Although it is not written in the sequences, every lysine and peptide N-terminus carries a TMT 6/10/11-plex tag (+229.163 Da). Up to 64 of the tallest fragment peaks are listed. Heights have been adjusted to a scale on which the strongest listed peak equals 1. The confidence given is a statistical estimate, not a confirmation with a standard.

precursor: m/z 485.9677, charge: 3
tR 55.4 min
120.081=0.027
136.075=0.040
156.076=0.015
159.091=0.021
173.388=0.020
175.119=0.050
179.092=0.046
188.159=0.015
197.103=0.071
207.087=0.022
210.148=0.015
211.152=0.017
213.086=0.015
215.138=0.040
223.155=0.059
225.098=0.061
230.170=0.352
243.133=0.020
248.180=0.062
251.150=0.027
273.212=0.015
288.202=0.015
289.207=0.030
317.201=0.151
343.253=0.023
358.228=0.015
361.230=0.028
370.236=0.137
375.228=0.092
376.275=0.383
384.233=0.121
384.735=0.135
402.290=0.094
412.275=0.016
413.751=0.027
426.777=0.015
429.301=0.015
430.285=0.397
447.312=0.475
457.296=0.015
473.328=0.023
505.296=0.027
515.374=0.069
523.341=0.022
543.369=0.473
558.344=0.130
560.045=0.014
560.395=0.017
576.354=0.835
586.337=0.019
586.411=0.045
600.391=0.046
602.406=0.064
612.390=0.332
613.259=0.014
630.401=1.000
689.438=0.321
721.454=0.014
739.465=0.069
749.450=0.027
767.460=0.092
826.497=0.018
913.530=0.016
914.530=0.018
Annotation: b4 630.401 | y3 576.354 | y2 447.312 | b3 543.369 | b2 430.285 | y1 376.275 | whole tag 230.170 | b4-H2O 612.390 | y4 689.438 | b1 317.201 | y3-H2O 558.344 | b5^2+ 384.233 | a2 402.290 | b5 767.460 | b5-H2O^2+ 375.228 | int(SH-CO) 197.103 | a5 739.465 | a3 515.374 | a4 602.406 | int(SH) 225.098 | int(HI-CO) 223.155 | int(IE-CO) 215.138 | a1 289.207 | b5-H2O 749.450 | int(HI) 251.150 | y5^2+ 413.751 | b7^2+ 505.296 | int(SH-H2O) 207.087 | int(IE) 243.133 | y5 826.497 | y6 isotope 914.530 | y6 913.530 | b2-H2O 412.275 | y2-H2O 429.301
Top candidate: SLISHIEAK, probability 99%
Modified residues: only the fixed ones | Error: -3.4 ppm | Explained intensity: 86% | Cleavages seen: 8 of 8 | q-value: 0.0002 | Measured neutral mass: 1454.881 Da

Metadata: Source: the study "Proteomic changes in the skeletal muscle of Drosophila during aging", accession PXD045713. Material from Drosophila melanogaster was analysed. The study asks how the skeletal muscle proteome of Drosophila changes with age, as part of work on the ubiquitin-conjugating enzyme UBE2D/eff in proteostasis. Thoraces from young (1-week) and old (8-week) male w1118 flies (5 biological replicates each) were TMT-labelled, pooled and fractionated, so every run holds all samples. Recorded for this sample: run type: fraction series; strain: w1118; material: thorax (skeletal muscle), male; mixed conditions: age 1 week and 8 weeks; fraction: 2. Digestion protease: trypsin. Instrument: Orbitrap Fusion, HCD.